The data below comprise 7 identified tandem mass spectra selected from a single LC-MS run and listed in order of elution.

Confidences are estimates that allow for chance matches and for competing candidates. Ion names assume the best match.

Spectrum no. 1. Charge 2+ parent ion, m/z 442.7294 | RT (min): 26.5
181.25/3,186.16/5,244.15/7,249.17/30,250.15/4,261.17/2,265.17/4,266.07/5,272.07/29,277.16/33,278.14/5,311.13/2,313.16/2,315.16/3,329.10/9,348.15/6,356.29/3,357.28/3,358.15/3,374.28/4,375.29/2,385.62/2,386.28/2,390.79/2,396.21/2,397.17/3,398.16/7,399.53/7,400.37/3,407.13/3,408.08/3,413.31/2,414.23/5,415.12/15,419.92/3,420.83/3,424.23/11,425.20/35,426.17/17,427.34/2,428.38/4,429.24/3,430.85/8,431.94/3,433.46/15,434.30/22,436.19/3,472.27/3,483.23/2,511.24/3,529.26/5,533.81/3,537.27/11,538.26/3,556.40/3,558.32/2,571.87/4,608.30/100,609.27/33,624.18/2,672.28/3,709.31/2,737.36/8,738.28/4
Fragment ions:
ion	m/z
y2+	261.17
y3+	374.28
y4+	537.27
y5+	608.30
y6+	737.36
b2+	277.16
b3+	348.15
b4+	511.24
y2-NH3+	244.15
a2+	249.17
a4+	483.23
y4+ iso1	538.26
y5+ iso1	609.27
Best hit: FEAYLNK - 99%
Molecular formula: C42H61N9O12
Species: Chlamydomonas reinhardtii
Measured neutral mass: 883.444 Da

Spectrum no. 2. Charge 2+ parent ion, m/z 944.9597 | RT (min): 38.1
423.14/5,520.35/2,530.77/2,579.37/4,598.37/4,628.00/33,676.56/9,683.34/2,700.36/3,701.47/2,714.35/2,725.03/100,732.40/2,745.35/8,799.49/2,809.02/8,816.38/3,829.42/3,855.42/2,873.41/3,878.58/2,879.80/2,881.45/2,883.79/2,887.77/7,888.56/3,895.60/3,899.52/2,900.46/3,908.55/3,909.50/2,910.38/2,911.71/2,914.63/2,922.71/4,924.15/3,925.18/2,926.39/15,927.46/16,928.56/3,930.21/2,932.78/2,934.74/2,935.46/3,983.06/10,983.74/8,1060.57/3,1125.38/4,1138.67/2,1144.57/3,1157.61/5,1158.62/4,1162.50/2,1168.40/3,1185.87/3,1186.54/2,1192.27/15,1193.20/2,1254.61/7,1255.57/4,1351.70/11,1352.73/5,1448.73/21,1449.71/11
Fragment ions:
ion	m/z
y7+	745.35
y8+	816.38
y10+	1060.57
y11+	1157.61
y11++	579.37
y12+	1254.61
y12++	628.00
y13+	1351.70
y13++	676.56
y14+	1448.73
y14++	725.03
y16++	809.02
b9+	732.40
b10+	829.42
b11+	926.39
b13+	1144.57
b6-H2O+	423.14
b9-H2O+	714.35
b11-H2O+	908.55
y11+ iso1	1158.62
y12+ iso1	1255.57
y13+ iso1	1352.73
y14+ iso1	1449.71
Best hit: GGGTPAPPPPPFAPAANGC(cam)R - 99%
Molecular formula: C83H125N25O24S
Species: Chlamydomonas reinhardtii
Measured neutral mass: 1887.905 Da

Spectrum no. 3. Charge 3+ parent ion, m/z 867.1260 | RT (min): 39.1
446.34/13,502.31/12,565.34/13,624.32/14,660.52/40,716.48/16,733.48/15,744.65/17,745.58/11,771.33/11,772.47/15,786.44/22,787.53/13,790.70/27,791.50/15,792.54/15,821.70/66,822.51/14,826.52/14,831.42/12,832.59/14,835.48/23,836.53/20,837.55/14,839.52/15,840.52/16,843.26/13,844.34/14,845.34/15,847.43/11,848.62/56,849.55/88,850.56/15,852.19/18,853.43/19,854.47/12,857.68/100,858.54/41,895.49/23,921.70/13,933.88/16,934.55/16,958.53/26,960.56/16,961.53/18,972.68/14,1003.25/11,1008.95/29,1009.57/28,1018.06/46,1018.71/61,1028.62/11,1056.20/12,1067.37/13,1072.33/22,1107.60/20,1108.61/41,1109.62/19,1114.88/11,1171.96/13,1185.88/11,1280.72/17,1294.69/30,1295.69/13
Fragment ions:
ion	m/z
y8+	895.49
y12++	660.52
y15++	821.70
y17++	933.88
y19++	1018.06
y22++	1171.96
b5+	565.34
b7+	733.48
b9+	958.53
b12+	1280.72
Best hit: EQPPIPAPQPPQPQAQPQAQVQPK - 90%
Molecular formula: C116H183N33O35
Species: Chlamydomonas reinhardtii
Measured neutral mass: 2598.356 Da

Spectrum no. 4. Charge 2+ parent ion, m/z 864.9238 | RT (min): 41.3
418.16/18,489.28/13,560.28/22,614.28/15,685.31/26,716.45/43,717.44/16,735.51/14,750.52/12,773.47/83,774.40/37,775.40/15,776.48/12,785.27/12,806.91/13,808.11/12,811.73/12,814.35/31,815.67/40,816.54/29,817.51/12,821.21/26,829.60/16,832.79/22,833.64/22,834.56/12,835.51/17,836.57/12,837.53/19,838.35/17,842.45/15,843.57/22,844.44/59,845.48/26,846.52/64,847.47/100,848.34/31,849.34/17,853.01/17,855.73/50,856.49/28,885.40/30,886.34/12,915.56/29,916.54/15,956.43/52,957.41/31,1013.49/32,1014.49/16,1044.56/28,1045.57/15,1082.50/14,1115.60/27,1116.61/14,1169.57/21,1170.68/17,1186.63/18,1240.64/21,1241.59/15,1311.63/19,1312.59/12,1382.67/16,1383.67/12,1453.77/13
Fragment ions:
ion	m/z
y4+	418.16
y5+	489.28
y6+	560.28
y8+	716.45
y9+	773.47
y10+	844.44
y11+	915.56
y12+	1044.56
y13+	1115.60
y14+	1186.63
y19++	829.60
b7+	614.28
b8+	685.31
b9+	814.35
b10+	885.40
b11+	956.43
b12+	1013.49
b14+	1169.57
b15+	1240.64
b16+	1311.63
b17+	1382.67
b18+	1453.77
parent-H2O++	855.73
y8+ iso1	717.44
y9+ iso1	774.40
y10+ iso1	845.48
b10+ iso1	886.34
y11+ iso1	916.54
b11+ iso1	957.41
b12+ iso1	1014.49
y12+ iso1	1045.57
y13+ iso1	1116.61
b14+ iso1	1170.68
b15+ iso1	1241.59
b16+ iso1	1312.59
b17+ iso1	1383.67
Best hit: AEEAAAAAEAAGGVAAAAEK - 99%
Molecular formula: C71H117N21O29
Species: Chlamydomonas reinhardtii
Measured neutral mass: 1727.833 Da

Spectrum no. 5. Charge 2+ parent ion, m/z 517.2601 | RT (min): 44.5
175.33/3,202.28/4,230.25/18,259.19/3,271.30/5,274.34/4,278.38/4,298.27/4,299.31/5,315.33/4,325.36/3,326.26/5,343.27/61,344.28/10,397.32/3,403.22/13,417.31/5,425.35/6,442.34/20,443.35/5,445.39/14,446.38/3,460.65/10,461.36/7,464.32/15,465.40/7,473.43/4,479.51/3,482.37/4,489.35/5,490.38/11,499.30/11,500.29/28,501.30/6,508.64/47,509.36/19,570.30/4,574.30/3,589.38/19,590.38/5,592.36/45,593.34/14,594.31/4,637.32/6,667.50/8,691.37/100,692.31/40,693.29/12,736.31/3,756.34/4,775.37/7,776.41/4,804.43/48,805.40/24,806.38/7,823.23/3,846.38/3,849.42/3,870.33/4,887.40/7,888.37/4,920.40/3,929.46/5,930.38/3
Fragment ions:
ion	m/z
y3+	464.32
y4+	592.36
y5+	691.37
y6+	804.43
y7++	460.65
b2+	230.25
b3+	343.27
b4+	442.34
b5+	570.30
b7+	887.40
y4-H2O+	574.30
b3-H2O+	325.36
b3-NH3+	326.26
b4-NH3+	425.35
a3+	315.33
parent-H2O++	508.64
b4+ iso1	443.35
y4+ iso1	593.34
y5+ iso1	692.31
y6+ iso1	805.40
b7+ iso1	888.37
Best hit: NDIVQWMK - 99%
Molecular formula: C46H72N12O13S
Species: Chlamydomonas reinhardtii
Measured neutral mass: 1032.506 Da

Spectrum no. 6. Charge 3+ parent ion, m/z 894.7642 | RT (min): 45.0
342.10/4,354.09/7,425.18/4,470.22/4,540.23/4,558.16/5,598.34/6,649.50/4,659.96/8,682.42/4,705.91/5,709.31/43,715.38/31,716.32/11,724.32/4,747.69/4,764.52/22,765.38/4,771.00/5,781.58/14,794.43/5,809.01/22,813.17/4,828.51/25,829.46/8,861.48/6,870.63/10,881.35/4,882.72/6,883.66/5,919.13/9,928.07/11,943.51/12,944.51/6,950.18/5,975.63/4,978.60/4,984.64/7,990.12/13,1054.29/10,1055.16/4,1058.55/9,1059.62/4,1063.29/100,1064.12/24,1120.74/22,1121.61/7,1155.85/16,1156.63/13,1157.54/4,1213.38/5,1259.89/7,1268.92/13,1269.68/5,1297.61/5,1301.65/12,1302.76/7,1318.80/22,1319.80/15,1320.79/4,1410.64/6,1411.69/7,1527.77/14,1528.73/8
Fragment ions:
ion	m/z
y7+	715.38
y8+	828.51
y9+	943.51
y10+	1058.55
y12+	1301.65
y14+	1527.77
y14++	764.52
y17++	950.18
y19++	1063.29
y19+++	709.31
y20++	1120.74
y21++	1155.85
y22+++	809.01
b5+	558.16
b15++	870.63
b16++	928.07
b17++	984.64
b3-H2O+	354.09
b4-H2O+	425.18
b5-H2O+	540.23
b8-H2O+	881.35
b12-H2O++	682.42
b15-H2O++	861.48
b16-H2O++	919.13
b17-H2O++	975.63
b23++ or y23-NH3++	1268.92
y7+ iso1	716.32
y8+ iso1	829.46
y9+ iso1	944.51
y12+ iso1	1302.76
y14+ iso1	1528.73
Best hit: EEIADPEDKKPEGWDDIPATIADK - 90%
Molecular formula: C117H180N28O44
Species: Chlamydomonas reinhardtii
Measured neutral mass: 2681.271 Da

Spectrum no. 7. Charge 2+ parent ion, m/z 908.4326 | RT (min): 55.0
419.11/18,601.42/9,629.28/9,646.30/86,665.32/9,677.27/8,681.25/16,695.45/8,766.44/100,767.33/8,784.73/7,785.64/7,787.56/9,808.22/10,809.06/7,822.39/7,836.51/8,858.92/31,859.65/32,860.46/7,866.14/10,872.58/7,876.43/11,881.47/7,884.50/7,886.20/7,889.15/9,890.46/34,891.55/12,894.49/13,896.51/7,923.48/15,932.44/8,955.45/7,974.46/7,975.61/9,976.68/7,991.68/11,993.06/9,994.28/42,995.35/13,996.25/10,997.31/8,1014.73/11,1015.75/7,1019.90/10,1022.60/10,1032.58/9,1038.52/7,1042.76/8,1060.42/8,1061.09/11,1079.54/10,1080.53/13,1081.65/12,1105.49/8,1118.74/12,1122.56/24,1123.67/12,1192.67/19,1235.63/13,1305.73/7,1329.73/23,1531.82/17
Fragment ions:
ion	m/z
y5+	695.45
y8+	994.28
y9+	1122.56
y10+	1235.63
b7+	822.39
y9-NH3+	1105.49
y6+ or y13++	808.22
y8+ iso1	995.35
y9+ iso1	1123.67
Best hit: SNMTFIQGEIEYLDR - 90%
Molecular formula: C79H122N20O27S
Measured neutral mass: 1814.851 Da

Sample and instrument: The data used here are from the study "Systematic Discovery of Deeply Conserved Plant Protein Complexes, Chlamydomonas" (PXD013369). Origin (species): Chlamydomonas reinhardtii. The protein sample was treated with trypsin for digestion. Peptide fragmentation: CID. Fragment tolerance: 0.5 m/z.